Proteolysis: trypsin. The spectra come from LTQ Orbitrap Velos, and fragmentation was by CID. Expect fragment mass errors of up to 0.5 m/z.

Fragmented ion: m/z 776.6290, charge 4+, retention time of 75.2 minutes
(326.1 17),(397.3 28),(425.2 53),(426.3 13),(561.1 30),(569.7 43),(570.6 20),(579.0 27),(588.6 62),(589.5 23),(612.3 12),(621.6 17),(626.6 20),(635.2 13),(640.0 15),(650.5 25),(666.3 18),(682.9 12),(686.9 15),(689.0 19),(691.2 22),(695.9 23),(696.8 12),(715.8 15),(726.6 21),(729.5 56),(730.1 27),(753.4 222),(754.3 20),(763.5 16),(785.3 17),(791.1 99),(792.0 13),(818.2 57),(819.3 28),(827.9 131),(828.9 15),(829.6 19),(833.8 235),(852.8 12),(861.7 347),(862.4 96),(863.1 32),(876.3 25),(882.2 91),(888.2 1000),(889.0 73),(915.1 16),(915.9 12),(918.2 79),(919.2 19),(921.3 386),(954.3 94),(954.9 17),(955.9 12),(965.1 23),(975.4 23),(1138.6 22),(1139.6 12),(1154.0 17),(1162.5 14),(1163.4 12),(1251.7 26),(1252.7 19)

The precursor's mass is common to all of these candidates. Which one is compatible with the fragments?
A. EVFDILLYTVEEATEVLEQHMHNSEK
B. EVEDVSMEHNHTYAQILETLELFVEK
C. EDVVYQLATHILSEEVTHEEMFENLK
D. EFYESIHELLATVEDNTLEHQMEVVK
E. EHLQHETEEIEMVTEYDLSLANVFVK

The peptide is EDVVYQLATHILSEEVTHEEMFENLK (C).

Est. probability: 99%
Peak identities:
- y22^3, 888.2
- y23^3, 921.3
- y14^2, 861.7
- y21^3, 833.8
- y12^2 or y19^3, 753.4
- y21-NH3^3 or y21-H2O^3, 827.9
- b14-H2O^2 or y20^3, 791.1
- y24^3, 954.3
- y22-NH3^3 or y22-H2O^3, 882.2
- y13^2, 818.2
- y18^3, 729.5
- b4-H2O, 425.2
- b10^2, 579.0
- b11-H2O, 1251.7
- y5, 650.5
- y17^3, 695.9
- b10-H2O, 1138.6
- b11-H2O 13C, 1252.7
- b4-H2O 13C, 426.3
- b10-H2O 13C, 1139.6